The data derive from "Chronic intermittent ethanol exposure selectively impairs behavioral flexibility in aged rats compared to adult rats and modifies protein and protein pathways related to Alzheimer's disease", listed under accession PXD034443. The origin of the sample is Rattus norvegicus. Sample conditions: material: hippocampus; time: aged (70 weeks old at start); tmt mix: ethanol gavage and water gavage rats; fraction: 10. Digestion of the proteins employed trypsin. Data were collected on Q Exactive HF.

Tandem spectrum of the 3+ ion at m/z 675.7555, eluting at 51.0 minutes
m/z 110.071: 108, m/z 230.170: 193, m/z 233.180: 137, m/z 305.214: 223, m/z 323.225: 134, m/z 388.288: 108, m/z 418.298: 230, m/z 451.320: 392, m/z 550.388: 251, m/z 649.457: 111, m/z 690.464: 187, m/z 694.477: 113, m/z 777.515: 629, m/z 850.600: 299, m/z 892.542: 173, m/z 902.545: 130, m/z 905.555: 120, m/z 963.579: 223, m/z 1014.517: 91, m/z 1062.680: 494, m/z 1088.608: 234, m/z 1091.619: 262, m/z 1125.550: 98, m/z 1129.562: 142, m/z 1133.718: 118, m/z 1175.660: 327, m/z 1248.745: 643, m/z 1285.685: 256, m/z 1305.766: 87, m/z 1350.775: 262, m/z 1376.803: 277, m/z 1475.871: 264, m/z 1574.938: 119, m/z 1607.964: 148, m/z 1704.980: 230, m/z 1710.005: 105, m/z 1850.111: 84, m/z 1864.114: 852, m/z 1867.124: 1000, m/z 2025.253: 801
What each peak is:
intact tag 305.214
b1 418.298
y1 451.320
y2 550.388
y3 649.457
y5 777.515
b2 850.600
y6 892.542
y7 963.579
b4 1062.680
b5 1133.718
y9 1175.660
b6 1248.745
b7 1305.766
b8 1376.803
b9 1475.871
b10 1574.938
y10 1607.964
precursor 2025.253
Putative peptide: [+304.2071]-IK[+304.2071]PDAN[+0.9840]GAVVK[+304.2071]
Confidence in the match: high
Could also be: none
Modifications: a TMTpro tag on the N-terminus, a TMTpro tag on K2, deamidation on N6 and a TMTpro tag on K11
Molecular formula: C73[13C]21H160N16[15N]6O25
Monoisotopic mass: 2024.2452 Da
Intensity explained: 55%
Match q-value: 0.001
Organism: Rattus norvegicus
Observed mass: 2024.245 Da